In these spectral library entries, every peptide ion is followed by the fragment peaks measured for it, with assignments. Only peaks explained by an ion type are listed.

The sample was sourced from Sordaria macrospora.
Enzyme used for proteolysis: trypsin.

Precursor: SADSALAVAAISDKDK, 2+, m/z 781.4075
129.102 , 7 y1-H2O
159.076 , 15 b2
256.093 , 8 b3-H2O
274.103 , 22 b3
343.126 , 7 b4-H2O
343.197 , 5 internal SALA
361.137 , 6 b4
387.189 , 5 internal DSAL
390.233 , 12 y3
414.161 , 24 b5-H2O
432.173 , 22 b5
505.263 , 6 y4
517.262 , 5 a6
527.247 , 14 b6-H2O
545.257 , 11 b6
592.292 , 24 y5
598.283 , 14 b7-H2O
616.293 , 17 b7
705.374 , 18 y6
715.365 , 7 b8
776.415 , 31 y7
847.450 , 76 y8
946.518 , 73 y9
999.552 , 5 y10-H2O
1017.555 , 100 y10
1130.643 , 55 y11
1201.679 , 16 y12
1288.704 , 7 y13
1403.751 , 8 y14
Conf.: almost certain, 99%

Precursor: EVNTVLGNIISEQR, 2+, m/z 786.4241
175.119 , 5 y1
198.087 , 5 internal NT-H2O
201.123 , 8 a2
211.107 , 4 b2-H2O
216.097 , 7 internal NT
229.118 , 5 b2
303.177 , 8 y2
315.167 , 4 a3
325.151 , 7 b3-H2O
343.161 , 4 b3
426.198 , 20 b4-H2O
444.209 , 9 b4
519.252 , 14 y4
525.266 , 11 b5-H2O
632.336 , 13 y5
745.419 , 7 y6
859.463 , 11 y7
916.485 , 66 y8
1029.569 , 100 y9
1128.636 , 18 y10
1343.722 , 8 y12
Conf.: almost certain, 99%

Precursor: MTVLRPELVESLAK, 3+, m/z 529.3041
129.102 , 66 y1-H2O
130.086 , 44 y1-NH3
147.113 , 68 y1
200.139 , 15 y2-H2O
201.123 , 48 y2-NH3
205.100 , 73 a2
215.084 , 36 b2-H2O
218.149 , 78 y2
233.095 , 41 b2
272.159 , 20 internal SLA
418.265 , 32 y4
547.312 , 21 y5
627.873 , 38 y11^2
677.407 , 99 y12^2
727.933 , 100 y13^2
985.552 , 46 y9
1124.628 , 36 y10-NH3
Conf.: almost certain, 99%

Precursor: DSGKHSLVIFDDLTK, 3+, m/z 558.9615
129.102 , 12 y1-H2O
130.086 , 5 y1-NH3
147.113 , 9 y1
173.129 , 8 internal SL-CO
175.071 , 15 a2
201.123 , 6 internal SL
203.067 , 8 b2
248.161 , 17 y2
306.640 , 6 b6^2
361.244 , 12 y3
378.129 , 16 internal FDD
412.718 , 9 b8^2
476.272 , 17 y4
491.214 , 12 internal IFDD
507.231 , 12 b5-H2O
523.297 , 6 y9-H2O^2
591.300 , 31 y5
594.264 , 11 b6-H2O
612.273 , 22 b6
697.362 , 37 a7
707.347 , 27 b7-H2O
725.358 , 42 b7
738.368 , 100 y6
796.428 , 32 a8
824.426 , 35 b8
851.452 , 78 y7
950.516 , 28 y8
1314.639 , 5 b12
Conf.: almost certain, 99%

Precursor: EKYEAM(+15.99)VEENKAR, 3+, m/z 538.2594
136.076 , 29 imm(Y)
175.119 , 20 y1
219.080 , 8 internal AM(+15.99)
240.134 , 70 b2-H2O
246.156 , 20 y2
265.118 , 24 internal YE-CO
293.113 , 32 internal YE
364.149 , 18 internal YEA
374.250 , 15 y3
403.198 , 13 b3-H2O
421.208 , 7 b3
488.294 , 37 y4
511.185 , 8 internal YEAM(+15.99)
564.783 , 12 y10-CH4SO^2
596.783 , 13 y10^2
599.325 , 8 y5-H2O
600.309 , 7 y5-NH3
603.278 , 26 b5-H2O
617.336 , 79 y5
728.370 , 25 y6-H2O
729.352 , 10 y6-NH3
746.379 , 100 y6
750.313 , 16 b6-H2O
845.446 , 68 y7
928.484 , 14 y8-CH4SO
992.481 , 8 y8
999.519 , 56 y9-CH4SO
1063.522 , 18 y9
1291.625 , 37 y11-CH4SO
1355.623 , 47 y11
Conf.: almost certain, 99%

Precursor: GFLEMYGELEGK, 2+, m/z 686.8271
120.081 , 50 imm(F)
129.102 , 14 y1-H2O
136.075 , 15 imm(Y)
177.102 , 80 a2
187.107 , 8 y2-NH3
204.134 , 43 y2
205.097 , 79 b2
215.138 , 51 internal LE-CO
243.134 , 56 internal LE
300.154 , 12 internal GEL
315.166 , 21 y3-H2O
318.181 , 34 b3
333.177 , 26 y3
350.133 , 13 internal YGE
374.172 , 9 internal LEM
446.261 , 30 y4
575.302 , 10 y5
632.324 , 77 y6
795.387 , 90 y7
926.428 , 100 y8
1037.461 , 21 y9-H2O
1055.469 , 73 y9
1168.553 , 24 y10
Conf.: almost certain, 99%